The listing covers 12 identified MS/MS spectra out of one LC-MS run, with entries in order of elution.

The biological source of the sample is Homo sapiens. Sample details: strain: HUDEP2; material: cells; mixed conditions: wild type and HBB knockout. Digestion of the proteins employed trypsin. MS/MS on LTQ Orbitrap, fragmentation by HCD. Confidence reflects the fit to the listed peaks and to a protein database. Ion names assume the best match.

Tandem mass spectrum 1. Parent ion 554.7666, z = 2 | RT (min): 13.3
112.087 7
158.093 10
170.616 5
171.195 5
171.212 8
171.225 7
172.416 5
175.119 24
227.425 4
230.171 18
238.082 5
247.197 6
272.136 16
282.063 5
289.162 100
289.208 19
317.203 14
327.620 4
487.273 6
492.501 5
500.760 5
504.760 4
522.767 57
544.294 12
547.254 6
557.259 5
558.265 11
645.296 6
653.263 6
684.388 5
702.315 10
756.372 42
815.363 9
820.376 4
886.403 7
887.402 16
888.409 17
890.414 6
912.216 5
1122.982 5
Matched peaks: 289.16 is y(2) | 522.77 is p-CH4SO^2 | 756.37 is b(6)-CH4SO | 175.12 is y(1) | 289.21 is a(1) | 230.17 is whole tag | 272.14 is y(2)-NH3 | 317.20 is b(1) | 544.29 is b(4)-CH4SO | 558.27 is y(5) | 158.09 is y(1)-NH3 | 112.09 is immonium R-NH3 | 645.30 is y(6) | 487.27 is b(3)-CH4SO | 820.38 is b(6)
Likeliest peptide: [TMT6plex]-SM[Oxidation]SGPDNR
How sure: 99%
Theoretical neutral mass: 1107.5182 Da; Precursor mass error: +0.4 ppm; Residues the ladder does not order: G4-D6

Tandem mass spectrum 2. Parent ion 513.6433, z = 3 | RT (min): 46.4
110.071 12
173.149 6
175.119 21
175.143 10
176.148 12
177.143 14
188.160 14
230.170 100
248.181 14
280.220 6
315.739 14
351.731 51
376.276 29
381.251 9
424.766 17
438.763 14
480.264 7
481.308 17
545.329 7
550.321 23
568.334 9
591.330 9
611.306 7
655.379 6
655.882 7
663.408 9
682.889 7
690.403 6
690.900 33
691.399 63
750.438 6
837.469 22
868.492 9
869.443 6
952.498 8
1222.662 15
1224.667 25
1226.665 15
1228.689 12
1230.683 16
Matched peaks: 230.17 is whole tag | 351.73 is b(2)^2 | 376.28 is y(1) | 550.32 is y(2) | 837.47 is y(5) | 438.76 is b(4)^2 | 663.41 is y(3) | 952.50 is y(6) | 750.44 is y(4)
Likeliest peptide: [+229.1629]-K[+229.1629]DSSLC[+71.0371]K[+229.1629]
How sure: 90%

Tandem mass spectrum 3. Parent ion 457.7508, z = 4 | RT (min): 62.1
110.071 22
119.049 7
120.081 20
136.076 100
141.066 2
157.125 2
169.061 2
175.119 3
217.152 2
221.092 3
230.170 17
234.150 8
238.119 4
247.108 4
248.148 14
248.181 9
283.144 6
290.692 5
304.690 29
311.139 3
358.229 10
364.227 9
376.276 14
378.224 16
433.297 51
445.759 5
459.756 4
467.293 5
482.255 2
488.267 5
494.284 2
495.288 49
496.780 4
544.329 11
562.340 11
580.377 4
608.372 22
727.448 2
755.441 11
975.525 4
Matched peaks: 136.08 is immonium Y | 433.30 is y(2) | 495.29 is b(2) | 304.69 is b(3)^2 | 110.07 is immonium H | 608.37 is b(3) | 120.08 is immonium F | 230.17 is whole tag | 378.22 is b(4)^2 | 376.28 is y(1) | 248.15 is b(2)^2 | 755.44 is b(4) | 544.33 is y(3)-H2O | 562.34 is y(3) | 358.23 is b(1) | 283.14 is int FY-CO | 467.29 is a(2) | 488.27 is b(6)^2 | 975.53 is b(6) | 459.76 is b(5)^2 | 580.38 is a(3) | 221.09 is int YG | 311.14 is int FY | 217.15 is y(2)^2 | 727.45 is a(4)
Likeliest peptide: [TMT6plex]-QHLFYGQYEGK[TMT6plex]
How sure: 99%
Theoretical neutral mass: 1826.9721 Da; Precursor mass error: +1.1 ppm; Residues the ladder does not order: Q7-Y8

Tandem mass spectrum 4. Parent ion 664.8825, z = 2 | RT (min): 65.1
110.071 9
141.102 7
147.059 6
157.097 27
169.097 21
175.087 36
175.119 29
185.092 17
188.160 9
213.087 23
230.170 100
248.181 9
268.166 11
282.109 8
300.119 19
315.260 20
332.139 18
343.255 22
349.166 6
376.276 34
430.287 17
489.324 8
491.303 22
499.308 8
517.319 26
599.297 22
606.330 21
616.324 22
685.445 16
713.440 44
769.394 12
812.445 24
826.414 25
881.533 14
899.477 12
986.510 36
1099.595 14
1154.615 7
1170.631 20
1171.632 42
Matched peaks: 230.17 is whole tag | 713.44 is b(5) | 986.51 is y(9) | 175.12 is y(1) | 517.32 is b(3) | 812.45 is y(7) | 616.32 is y(5) | 343.26 is b(1) | 599.30 is y(5)-NH3 | 315.26 is a(1) | 332.14 is y(2)-NH3 | 430.29 is b(2) | 685.45 is a(5) | 881.53 is b(7) | 899.48 is y(8) | 268.17 is int VPA | 499.31 is b(3)-H2O | 489.32 is a(3) | 349.17 is y(2)
Likeliest peptide: [+229.1629]-LSSPVPAVC[+71.0371]R
How sure: 90%

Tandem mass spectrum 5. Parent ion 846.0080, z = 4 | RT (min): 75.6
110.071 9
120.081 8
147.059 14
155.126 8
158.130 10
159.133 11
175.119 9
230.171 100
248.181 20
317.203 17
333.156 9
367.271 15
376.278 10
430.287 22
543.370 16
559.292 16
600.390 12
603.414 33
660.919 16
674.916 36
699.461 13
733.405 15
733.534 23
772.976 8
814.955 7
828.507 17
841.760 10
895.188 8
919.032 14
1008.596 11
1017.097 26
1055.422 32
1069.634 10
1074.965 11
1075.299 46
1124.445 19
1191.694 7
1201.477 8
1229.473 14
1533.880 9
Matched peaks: 230.17 is whole tag | 674.92 is b(8)^2 | 603.41 is y(4)^2 | 1017.10 is y(13)^2 | 733.53 is y(2) | 430.29 is b(2) | 828.51 is b(6) | 317.20 is b(1) | 660.92 is y(5)^2 | 543.37 is b(3) | 367.27 is y(2)^2 | 919.03 is y(11)^2 | 699.46 is b(5) | 600.39 is b(4) | 376.28 is y(1) | 772.98 is b(10)^2
Likeliest peptide: [TMT6plex]-SLIGVEYK[TMT6plex]PVSATGAEDK[TMT6plex]DK[TMT6plex]K[TMT6plex]
How sure: 99%
Theoretical neutral mass: 3379.9941 Da; Precursor mass error: +2.6 ppm; Residues the ladder does not order: Y7-K8, P9-V10, S11-E16, K18-D19

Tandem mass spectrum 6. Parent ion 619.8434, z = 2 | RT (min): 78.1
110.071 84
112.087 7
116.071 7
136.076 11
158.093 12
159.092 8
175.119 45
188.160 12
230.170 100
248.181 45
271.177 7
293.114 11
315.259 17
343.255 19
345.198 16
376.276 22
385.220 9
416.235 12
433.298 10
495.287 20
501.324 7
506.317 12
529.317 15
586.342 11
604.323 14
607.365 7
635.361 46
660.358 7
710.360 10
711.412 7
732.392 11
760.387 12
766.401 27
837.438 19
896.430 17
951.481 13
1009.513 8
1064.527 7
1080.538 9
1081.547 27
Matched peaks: 230.17 is whole tag | 635.36 is b(3) | 175.12 is y(1) | 766.40 is b(4) | 837.44 is b(5) | 343.26 is b(1) | 896.43 is y(7) | 315.26 is a(1) | 604.32 is y(5) | 951.48 is b(6) | 506.32 is b(2) | 158.09 is y(1)-NH3 | 136.08 is immonium Y | 385.22 is y(3)-NH3 | 271.18 is y(2)-NH3 | 112.09 is immonium R-NH3 | 607.37 is a(3)
Likeliest peptide: [TMT6plex]-LYEMANLR
How sure: 99%
Theoretical neutral mass: 1237.6692 Da; Precursor mass error: +2.5 ppm; Residues the ladder does not order: none

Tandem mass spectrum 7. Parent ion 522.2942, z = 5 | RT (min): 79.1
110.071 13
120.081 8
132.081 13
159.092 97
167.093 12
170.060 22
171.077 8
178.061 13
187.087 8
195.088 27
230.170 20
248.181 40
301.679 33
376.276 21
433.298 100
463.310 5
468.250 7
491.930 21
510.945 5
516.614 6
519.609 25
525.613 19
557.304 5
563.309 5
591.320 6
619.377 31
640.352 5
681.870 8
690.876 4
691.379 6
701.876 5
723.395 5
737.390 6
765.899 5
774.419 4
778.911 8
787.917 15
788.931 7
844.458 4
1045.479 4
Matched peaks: 433.30 is y(2) | 159.09 is immonium W | 301.68 is y(3)-NH3^2 | 619.38 is y(3) | 491.93 is b(9)^3 | 376.28 is y(1) | 230.17 is whole tag | 525.61 is b(10)^3 | 787.92 is b(10)^2 | 110.07 is immonium H | 120.08 is immonium F | 778.91 is b(10)-H2O^2 | 468.25 is b(8)^3 | 737.39 is b(9)^2 | 701.88 is b(8)^2 | 563.31 is b(11)^3 | 844.46 is b(11)^2 | 774.42 is y(16)^3 | 1045.48 is b(7)
Likeliest peptide: [TMT6plex]-GHFTEEDK[TMT6plex]ATITSLWGK[TMT6plex]
How sure: 99%
Theoretical neutral mass: 2606.4313 Da; Precursor mass error: +1.3 ppm; Residues the ladder does not order: H2-D7, T12-L14

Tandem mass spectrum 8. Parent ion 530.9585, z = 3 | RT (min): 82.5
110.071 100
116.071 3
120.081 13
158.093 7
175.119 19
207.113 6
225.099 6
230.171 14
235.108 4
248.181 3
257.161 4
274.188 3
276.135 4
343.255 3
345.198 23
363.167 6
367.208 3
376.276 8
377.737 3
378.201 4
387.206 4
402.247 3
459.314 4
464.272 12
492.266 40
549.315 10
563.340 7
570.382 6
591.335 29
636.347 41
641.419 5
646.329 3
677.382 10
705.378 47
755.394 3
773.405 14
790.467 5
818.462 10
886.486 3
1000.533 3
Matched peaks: 110.07 is immonium H | 705.38 is b(4) | 636.35 is y(5) | 492.27 is b(2) | 591.34 is b(3) | 345.20 is b(1) | 175.12 is y(1) | 773.41 is y(6) | 230.17 is whole tag | 120.08 is immonium F | 464.27 is a(2) | 549.32 is y(4) | 818.46 is b(5) | 677.38 is a(4) | 563.34 is a(3) | 158.09 is y(1)-NH3 | 225.10 is int HS | 207.11 is int SF-CO | 363.17 is int SFQ | 790.47 is a(5) | 276.14 is int FQ | 257.16 is y(2)-NH3 | 235.11 is int SF | 387.21 is y(6)^2 | 378.20 is y(6)-H2O^2 | 755.39 is y(6)-H2O | 402.25 is y(3) | 274.19 is y(2) | 886.49 is y(7) | 367.21 is y(9)^3 | 1000.53 is y(8)
Likeliest peptide: [TMT6plex]-DFVNLHSFQVR
How sure: 99%
Theoretical neutral mass: 1589.8517 Da; Precursor mass error: +1.2 ppm; Residues the ladder does not order: none

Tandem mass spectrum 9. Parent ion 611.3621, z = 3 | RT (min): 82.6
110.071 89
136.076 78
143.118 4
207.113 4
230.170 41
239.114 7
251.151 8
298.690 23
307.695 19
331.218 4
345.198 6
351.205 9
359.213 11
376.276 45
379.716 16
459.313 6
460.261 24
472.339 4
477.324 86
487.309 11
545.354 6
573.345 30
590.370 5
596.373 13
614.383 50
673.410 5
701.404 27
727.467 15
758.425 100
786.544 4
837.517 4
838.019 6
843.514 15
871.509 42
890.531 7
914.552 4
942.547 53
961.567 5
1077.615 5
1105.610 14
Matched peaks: 758.43 is b(5) | 110.07 is immonium H | 477.32 is y(2) | 136.08 is immonium Y | 942.55 is b(7) | 614.38 is y(3) | 376.28 is y(1) | 871.51 is b(6) | 230.17 is whole tag | 573.35 is b(3) | 701.40 is b(4) | 460.26 is b(2) | 298.69 is y(3)-H2O^2 | 307.70 is y(3)^2 | 843.51 is a(6) | 727.47 is y(4) | 1105.61 is b(8) | 596.37 is y(3)-H2O | 359.21 is b(1) | 251.15 is int LH | 239.11 is int HT | 890.53 is y(5) | 459.31 is y(2)-H2O | 545.35 is a(3) | 1077.62 is a(8) | 673.41 is a(4) | 961.57 is y(6) | 914.55 is a(7) | 331.22 is a(1)
Likeliest peptide: [TMT6plex]-ETLQGLAYLHTK[TMT6plex]
How sure: 99%
Theoretical neutral mass: 1831.0609 Da; Precursor mass error: +1.9 ppm; Residues the ladder does not order: none

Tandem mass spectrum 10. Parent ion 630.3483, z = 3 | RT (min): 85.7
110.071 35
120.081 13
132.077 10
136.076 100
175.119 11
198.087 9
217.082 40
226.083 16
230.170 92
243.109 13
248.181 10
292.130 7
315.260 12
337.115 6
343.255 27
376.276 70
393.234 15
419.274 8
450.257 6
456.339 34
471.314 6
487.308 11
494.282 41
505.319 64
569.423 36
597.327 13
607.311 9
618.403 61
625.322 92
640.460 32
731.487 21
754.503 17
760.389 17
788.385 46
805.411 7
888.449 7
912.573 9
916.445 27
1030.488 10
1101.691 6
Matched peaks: 136.08 is immonium Y | 625.32 is b(3) | 230.17 is whole tag | 376.28 is y(1) | 505.32 is y(2) | 618.40 is y(3) | 788.39 is b(4) | 494.28 is b(2) | 916.45 is b(5) | 731.49 is y(4) | 760.39 is a(4) | 393.23 is b(1) | 243.11 is int QN | 597.33 is a(3) | 487.31 is y(2)-H2O | 1030.49 is b(6) | 607.31 is b(3)-H2O | 888.45 is a(5) | 292.13 is int YQ
Likeliest peptide: [TMT6plex]-YTMYQNQLLEK[TMT6plex]
How sure: 99%
Theoretical neutral mass: 1888.0170 Da; Precursor mass error: +3.2 ppm; Residues the ladder does not order: none

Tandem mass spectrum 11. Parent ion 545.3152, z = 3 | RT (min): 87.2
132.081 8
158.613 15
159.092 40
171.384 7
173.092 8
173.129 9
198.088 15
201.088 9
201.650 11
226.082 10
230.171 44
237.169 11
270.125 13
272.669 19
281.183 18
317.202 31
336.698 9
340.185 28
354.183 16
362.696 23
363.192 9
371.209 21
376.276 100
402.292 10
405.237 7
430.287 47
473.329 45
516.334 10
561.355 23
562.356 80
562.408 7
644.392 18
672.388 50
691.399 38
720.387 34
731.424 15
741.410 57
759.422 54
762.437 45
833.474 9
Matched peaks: 376.28 is y(1) | 562.36 is y(2) | 741.41 is b(5)-H2O | 759.42 is b(5) | 672.39 is b(4) | 430.29 is b(2) | 762.44 is y(4) | 230.17 is whole tag | 159.09 is immonium W | 691.40 is y(3) | 317.20 is b(1) | 644.39 is a(4) | 731.42 is a(5) | 516.33 is a(3) | 402.29 is a(2) | 201.09 is int AE | 173.09 is int AE-CO
Likeliest peptide: [TMT6plex]-SLNQSLAEWK[TMT6plex]
How sure: 99%
Theoretical neutral mass: 1632.9241 Da; Precursor mass error: -0.2 ppm; Residues the ladder does not order: N3-Q4

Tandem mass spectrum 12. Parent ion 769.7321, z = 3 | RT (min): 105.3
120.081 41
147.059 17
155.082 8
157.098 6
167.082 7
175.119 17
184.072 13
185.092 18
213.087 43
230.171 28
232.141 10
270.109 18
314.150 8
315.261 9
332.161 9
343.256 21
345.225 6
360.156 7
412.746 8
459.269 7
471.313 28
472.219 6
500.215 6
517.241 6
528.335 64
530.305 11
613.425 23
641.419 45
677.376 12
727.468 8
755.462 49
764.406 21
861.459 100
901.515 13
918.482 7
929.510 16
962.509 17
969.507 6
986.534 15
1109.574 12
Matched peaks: 861.46 is y(8) | 528.34 is b(3) | 755.46 is b(5) | 641.42 is b(4) | 213.09 is int PD | 120.08 is immonium F | 230.17 is whole tag | 471.31 is b(2) | 613.43 is a(4) | 764.41 is y(7) | 343.26 is b(1) | 270.11 is int GPD | 185.09 is int PS | 962.51 is y(9) | 175.12 is y(1) | 929.51 is b(6) | 986.53 is b(7) | 901.52 is a(6) | 677.38 is y(6) | 1109.57 is y(10) | 530.31 is y(5) | 232.14 is y(2) | 332.16 is int PSF | 315.26 is a(1) | 314.15 is int PSF-H2O | 727.47 is a(5) | 155.08 is int GP | 167.08 is int PS-H2O | 360.16 is int PDF | 459.27 is y(4) | 157.10 is int PS-CO | 345.23 is y(3) | 517.24 is int PSFAN | 969.51 is b(7)-NH3
Likeliest peptide: [+229.1629]-LQGINC[+71.0371]GPDFTPSFANLGR
How sure: 90%